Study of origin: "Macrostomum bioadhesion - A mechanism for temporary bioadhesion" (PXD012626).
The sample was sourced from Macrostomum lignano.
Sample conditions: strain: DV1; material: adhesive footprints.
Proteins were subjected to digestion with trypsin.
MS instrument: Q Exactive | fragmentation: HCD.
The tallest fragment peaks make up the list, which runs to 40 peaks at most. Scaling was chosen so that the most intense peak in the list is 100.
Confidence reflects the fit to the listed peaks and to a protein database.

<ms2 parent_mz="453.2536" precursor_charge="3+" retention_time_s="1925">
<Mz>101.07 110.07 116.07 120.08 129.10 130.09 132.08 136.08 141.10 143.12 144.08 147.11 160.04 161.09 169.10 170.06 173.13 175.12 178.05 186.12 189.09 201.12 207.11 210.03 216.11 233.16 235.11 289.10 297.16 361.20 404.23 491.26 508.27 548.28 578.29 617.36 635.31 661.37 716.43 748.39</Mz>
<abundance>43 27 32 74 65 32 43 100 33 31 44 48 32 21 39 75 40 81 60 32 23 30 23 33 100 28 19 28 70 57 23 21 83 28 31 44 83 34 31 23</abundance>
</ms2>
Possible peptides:
1) ISIPAQLGSSSAAR (0.99)
Mods: none
Matched intensity: 21%
Bond coverage: 7 of 13
Order taken from the database: I1-S2, I3-Q6, S11-A13
Peak labels: imm Q 101.07 | a2 173.13 | y1 175.12 | b2 201.12 | y4 404.23 | y5 491.26 | y6 578.29 | y7 635.31 | y8 748.39